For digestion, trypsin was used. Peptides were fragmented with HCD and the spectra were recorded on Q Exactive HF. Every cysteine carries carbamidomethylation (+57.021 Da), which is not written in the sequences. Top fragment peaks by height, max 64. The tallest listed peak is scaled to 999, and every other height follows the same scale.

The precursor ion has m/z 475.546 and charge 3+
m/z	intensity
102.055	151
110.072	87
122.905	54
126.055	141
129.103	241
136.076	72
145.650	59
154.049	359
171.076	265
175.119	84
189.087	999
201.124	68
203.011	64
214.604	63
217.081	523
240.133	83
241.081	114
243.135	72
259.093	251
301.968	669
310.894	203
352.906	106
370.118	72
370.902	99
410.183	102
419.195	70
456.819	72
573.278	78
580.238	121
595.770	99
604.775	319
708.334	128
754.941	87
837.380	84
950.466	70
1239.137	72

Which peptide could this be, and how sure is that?
- SEEELEKEM[Oxidation]ER, probability 0.99

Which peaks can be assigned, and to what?
189.087 is a2+ | 217.081 is b2+ | 604.775 is y9++ | 259.093 is internal-EE | 102.055 is immonium E | 708.334 is y5+ | 580.238 is y4+ | 241.081 is internal-EE-H2O | 410.183 is y6-H2O++ | 595.770 is y9-H2O++ | 175.119 is y1+ | 837.380 is y6+ | 243.135 is internal-EL | 950.466 is y7+ | 419.195 is y6++